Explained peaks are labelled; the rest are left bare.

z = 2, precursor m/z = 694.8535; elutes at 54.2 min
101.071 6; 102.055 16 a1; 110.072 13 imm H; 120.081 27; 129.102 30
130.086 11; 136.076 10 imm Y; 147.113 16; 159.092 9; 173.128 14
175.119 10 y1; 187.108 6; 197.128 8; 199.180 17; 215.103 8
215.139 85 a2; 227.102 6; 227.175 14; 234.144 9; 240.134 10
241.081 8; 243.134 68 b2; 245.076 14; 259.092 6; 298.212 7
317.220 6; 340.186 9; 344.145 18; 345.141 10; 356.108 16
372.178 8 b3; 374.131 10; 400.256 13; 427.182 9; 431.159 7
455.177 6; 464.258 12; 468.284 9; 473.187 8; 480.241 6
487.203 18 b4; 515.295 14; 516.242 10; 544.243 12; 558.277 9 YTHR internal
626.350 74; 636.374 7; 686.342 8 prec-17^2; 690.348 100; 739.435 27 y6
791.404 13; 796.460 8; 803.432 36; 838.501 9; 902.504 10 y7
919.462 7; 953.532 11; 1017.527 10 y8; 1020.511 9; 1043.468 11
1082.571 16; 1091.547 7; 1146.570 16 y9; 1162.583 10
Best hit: [+27.9949]-TIEDYTHRIGR
Chance of being right: 0.45
Other possibilities: T[+27.9949]IEDYTHRIGR 0.15
The fragments leave the site open.

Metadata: Organism of origin: Drosophila melanogaster. Protease for the digest: trypsin. Setup: Q Exactive, HCD.